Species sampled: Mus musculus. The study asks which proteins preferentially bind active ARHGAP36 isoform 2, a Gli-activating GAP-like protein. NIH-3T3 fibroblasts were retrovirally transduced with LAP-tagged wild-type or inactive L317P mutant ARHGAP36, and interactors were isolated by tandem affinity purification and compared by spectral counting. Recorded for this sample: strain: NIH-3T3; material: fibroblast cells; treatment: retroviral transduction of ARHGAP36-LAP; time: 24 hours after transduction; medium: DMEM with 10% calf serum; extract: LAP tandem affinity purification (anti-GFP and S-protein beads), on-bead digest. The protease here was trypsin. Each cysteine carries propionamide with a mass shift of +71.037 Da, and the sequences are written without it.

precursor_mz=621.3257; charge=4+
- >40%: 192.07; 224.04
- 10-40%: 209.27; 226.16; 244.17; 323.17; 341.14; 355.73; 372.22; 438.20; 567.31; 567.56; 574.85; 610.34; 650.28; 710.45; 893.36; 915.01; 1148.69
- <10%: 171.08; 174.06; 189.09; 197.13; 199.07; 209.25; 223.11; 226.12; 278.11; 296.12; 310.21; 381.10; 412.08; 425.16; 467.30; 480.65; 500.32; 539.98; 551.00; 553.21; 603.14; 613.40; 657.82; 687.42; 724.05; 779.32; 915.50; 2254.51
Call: ESPPQDPDENPKPVLEPLKGAPK
Est. probability: 0.90
PTMs: none | Formula: C110H176N28O37 | Calculated monoisotopic mass: 2481.2751 Da | Precursor mass error: -0.6 ppm | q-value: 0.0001 | Taxon: Mus musculus | Residues the ladder does not order: E1-S2, P3-D6, P7-K12, P13-E16, G20-A21, P22-K23
Fragment ions:
710.45  y7
226.16  y2-H2O
567.31  y21++++
574.85  y11++
355.73  y7++
567.56  y21++++ isotope
438.20  internal PPQD
1148.69  y11
244.17  y2
323.17  internal PPQ
372.22  y4
610.34  y17+++
341.14  internal PQD
915.01  y17++
650.28  internal PPQDPD
310.21  internal PVL
296.12  b3-H2O
226.12  internal GAP
613.40  y6
467.30  internal PLKGA
199.07  b2-H2O
189.09  a2
500.32  y5